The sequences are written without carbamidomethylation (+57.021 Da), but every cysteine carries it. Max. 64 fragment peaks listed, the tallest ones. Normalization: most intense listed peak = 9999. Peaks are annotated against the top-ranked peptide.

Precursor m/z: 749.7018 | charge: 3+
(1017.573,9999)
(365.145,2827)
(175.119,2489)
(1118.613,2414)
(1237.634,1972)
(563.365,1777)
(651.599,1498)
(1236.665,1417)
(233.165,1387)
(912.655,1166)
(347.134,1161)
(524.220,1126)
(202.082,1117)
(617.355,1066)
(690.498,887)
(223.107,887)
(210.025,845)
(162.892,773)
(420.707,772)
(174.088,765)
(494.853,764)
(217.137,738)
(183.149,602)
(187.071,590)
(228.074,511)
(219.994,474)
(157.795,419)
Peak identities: 175.119 -> y1 +R; 563.365 -> y4 +LFK; 1017.573 -> y8; 1118.613 -> y9 +T; 202.082 -> b2 +NS; 365.145 -> b3 +Y; 347.134 -> b3-H2O; 174.088 -> a2; 187.071 -> int. GE
Assignment: NSYYGGESASITPLEDLFKR - fairly high, 90%
Modifications: none | Chemical formula: C100H151N25O34 | Error: -0.9 ppm | Matched intensity: 57% | Cleavages seen: 6 of 19 | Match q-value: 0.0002

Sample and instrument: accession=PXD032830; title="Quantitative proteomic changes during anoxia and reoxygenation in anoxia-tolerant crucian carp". The proteins underwent trypsin digestion. MS/MS acquired on Q Exactive.